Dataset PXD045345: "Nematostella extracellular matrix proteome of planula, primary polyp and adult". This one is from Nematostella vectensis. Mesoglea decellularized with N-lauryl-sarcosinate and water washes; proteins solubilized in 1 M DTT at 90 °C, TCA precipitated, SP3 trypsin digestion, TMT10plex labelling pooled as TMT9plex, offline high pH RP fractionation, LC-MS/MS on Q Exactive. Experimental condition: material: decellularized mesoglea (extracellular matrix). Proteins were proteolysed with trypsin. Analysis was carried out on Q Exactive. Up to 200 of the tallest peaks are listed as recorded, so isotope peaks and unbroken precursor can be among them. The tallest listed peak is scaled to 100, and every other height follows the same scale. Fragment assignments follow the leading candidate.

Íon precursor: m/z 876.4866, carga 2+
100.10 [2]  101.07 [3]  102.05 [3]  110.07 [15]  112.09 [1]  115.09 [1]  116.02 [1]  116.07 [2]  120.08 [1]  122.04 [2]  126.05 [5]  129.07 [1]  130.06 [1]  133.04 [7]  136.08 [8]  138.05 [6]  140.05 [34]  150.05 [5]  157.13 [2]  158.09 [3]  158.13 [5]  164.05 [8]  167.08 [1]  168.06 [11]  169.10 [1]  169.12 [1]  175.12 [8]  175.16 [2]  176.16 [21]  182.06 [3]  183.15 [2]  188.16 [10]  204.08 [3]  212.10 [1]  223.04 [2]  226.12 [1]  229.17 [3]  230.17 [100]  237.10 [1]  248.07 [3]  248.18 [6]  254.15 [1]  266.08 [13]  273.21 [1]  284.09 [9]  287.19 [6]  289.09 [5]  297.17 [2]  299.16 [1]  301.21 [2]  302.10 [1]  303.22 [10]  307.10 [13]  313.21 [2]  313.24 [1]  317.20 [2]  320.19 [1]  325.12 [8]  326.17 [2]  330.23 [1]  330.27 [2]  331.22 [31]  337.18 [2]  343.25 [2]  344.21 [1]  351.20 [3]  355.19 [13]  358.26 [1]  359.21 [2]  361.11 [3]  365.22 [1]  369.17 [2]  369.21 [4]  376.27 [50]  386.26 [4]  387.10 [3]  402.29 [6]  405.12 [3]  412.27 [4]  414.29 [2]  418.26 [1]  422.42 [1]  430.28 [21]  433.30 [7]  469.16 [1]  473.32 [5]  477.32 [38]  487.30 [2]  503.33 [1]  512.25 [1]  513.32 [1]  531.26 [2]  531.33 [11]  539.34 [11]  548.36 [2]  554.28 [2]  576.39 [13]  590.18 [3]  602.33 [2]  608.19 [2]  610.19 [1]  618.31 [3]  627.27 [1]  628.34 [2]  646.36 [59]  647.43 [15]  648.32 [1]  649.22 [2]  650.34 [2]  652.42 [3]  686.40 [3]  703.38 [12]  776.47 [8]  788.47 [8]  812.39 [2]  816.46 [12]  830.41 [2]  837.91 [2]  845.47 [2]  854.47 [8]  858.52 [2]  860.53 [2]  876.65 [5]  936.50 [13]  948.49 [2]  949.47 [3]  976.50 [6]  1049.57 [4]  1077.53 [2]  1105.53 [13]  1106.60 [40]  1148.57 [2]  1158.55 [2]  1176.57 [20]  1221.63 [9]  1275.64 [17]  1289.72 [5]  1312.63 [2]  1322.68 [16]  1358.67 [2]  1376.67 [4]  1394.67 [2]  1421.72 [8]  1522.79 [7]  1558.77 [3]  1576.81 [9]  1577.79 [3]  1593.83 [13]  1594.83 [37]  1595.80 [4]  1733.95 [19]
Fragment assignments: 230.17 [intact tag]; 646.36 [b4]; 376.27 [y1]; 1106.60 [y8]; 477.32 [y2]; 331.22 [b1]; 430.28 [b2]; 1176.57 [b9]; 1275.64 [b10]; 1322.68 [y10]; 647.43 [y4]; 1105.53 [b8]; 576.39 [y3]; 936.50 [y6]; 703.38 [b5]; 816.46 [b6]; 531.33 [b3]; 303.22 [a1]; 1221.63 [y9]; 788.47 [a6]; 776.47 [y5]; 133.04 [imm(C(cam))]; 402.29 [a2]; 976.50 [b7]; 412.27 [b2-H2O]; 361.11 [C[Carbamidomethyl]EA internal]; 102.05 [imm(E)]; 1358.67 [b11-H2O]; 1158.55 [b9-H2O]; 628.34 [b4-H2O]; 513.32 [b3-H2O]; 503.33 [a3]; 358.26 [y1-H2O]
Candidates: {"[TMT6plex]-TVTDGLC[Carbamidomethyl]EAVTK[TMT6plex]": 0.99}
Formula: C69[13C]8H132N16[15N]2O25S
Calculated mass: 1750.9541 Da
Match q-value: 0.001
Source protein: Uncharacterized protein (NEMVEDRAFT_v1g212, A7SBZ1)
Precursor neutral mass: 1750.959 Da
Cleavage: one end was not made by the enzyme
Residues whose order the peaks leave open: none